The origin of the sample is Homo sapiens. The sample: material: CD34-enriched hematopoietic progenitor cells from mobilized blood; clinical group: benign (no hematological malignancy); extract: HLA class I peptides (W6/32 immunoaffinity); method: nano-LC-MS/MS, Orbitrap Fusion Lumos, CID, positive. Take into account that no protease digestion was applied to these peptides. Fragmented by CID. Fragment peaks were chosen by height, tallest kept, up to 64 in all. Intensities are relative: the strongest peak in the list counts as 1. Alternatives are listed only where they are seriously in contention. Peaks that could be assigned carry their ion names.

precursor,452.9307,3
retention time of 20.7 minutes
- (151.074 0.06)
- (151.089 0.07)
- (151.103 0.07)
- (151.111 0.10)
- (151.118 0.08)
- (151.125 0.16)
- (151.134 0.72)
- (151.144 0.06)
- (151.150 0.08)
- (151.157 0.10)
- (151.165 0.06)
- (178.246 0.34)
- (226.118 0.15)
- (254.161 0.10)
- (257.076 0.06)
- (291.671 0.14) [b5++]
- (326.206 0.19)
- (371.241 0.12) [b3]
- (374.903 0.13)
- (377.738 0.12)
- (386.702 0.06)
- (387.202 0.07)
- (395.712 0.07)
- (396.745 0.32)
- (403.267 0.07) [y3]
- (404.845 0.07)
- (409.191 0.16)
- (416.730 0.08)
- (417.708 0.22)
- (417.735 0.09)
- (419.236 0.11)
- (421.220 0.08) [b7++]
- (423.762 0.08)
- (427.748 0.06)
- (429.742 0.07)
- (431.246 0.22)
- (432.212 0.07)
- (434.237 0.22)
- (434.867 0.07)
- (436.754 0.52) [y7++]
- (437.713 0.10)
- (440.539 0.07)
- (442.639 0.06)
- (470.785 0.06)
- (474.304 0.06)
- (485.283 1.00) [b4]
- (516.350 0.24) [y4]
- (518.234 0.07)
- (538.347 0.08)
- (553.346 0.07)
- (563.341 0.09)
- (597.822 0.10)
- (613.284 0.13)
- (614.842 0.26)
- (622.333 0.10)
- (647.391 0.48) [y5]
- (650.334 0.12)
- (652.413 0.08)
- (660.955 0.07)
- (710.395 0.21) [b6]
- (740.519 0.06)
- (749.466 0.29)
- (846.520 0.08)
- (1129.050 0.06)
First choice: RTLNPQMLQKK (prob. 0.99)
PTMs: none
Molecular formula: C58H105N19O16S
Calculated monoisotopic mass: 1355.7707 Da
Cleavages seen: 6 of 10
From protein: Protein SDA1 homolog (SDAD1, Q9NVU7)
Residues: 440-450